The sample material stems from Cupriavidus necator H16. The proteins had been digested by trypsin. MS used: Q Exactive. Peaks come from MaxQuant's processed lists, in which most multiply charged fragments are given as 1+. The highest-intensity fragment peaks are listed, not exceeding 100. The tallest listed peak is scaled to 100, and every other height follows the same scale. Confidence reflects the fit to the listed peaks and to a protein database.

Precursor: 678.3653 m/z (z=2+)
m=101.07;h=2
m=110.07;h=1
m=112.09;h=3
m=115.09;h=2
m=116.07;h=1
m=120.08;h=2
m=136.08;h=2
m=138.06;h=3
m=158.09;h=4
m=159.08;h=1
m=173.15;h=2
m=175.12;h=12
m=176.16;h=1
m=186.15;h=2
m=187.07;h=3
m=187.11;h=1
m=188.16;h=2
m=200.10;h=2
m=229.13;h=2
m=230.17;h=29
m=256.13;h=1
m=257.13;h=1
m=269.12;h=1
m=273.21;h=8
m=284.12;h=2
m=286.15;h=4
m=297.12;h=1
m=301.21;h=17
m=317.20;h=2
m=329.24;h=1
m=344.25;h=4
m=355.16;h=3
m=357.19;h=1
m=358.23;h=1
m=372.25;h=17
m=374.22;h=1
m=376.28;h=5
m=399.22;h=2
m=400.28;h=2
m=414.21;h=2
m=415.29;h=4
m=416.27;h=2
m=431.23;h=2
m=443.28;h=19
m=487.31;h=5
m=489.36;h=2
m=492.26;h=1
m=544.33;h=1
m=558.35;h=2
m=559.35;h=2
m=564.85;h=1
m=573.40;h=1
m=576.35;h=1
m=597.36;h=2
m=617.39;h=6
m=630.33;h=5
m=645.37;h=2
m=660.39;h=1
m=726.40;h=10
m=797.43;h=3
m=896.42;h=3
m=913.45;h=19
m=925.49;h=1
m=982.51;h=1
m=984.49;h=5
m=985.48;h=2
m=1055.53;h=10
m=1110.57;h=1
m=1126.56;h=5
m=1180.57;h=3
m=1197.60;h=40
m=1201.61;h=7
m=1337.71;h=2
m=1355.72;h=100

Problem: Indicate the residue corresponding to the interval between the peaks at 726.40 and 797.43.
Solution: Measured gap 71.03 versus residue mass 71.04: a match to alanine (A).

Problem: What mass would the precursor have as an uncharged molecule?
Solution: Multiplying (m/z − 1.00728) by 2 gives a neutral mass of 1354.716 Da.

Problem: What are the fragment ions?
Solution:
- 101.07: immonium Q
- 112.09: immonium R-NH3
- 158.09: y1-NH3
- 175.12: y1
- 200.10: int. AGA
- 229.13: y2-NH3
- 230.17: tag ion
- 257.13: int. AQG
- 273.21: a1
- 284.12: int. PGE
- 286.15: y3-NH3
- 301.21: b1
- 344.25: a2
- 355.16: int. APGE
- 357.19: y4-NH3
- 372.25: b2
- 374.22: y4
- 414.21: y5-NH3
- 415.29: a3
- 431.23: y5
- 443.28: b3
- 597.36: b5
- 630.33: y7
- 726.40: b6
- 797.43: b7
- 896.42: y10-NH3
- 913.45: y10
- 925.49: b8
- 982.51: b9
- 984.49: y11
- 1055.53: y12
- 1110.57: b11
- 1355.72: p

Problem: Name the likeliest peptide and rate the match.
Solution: (tmt)-AAAPGEAQGAGAR [confident, 99%]

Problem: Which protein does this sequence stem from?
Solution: Pseudouridine synthase (H16_A2309, Q0K9B6), residues 147 to 159.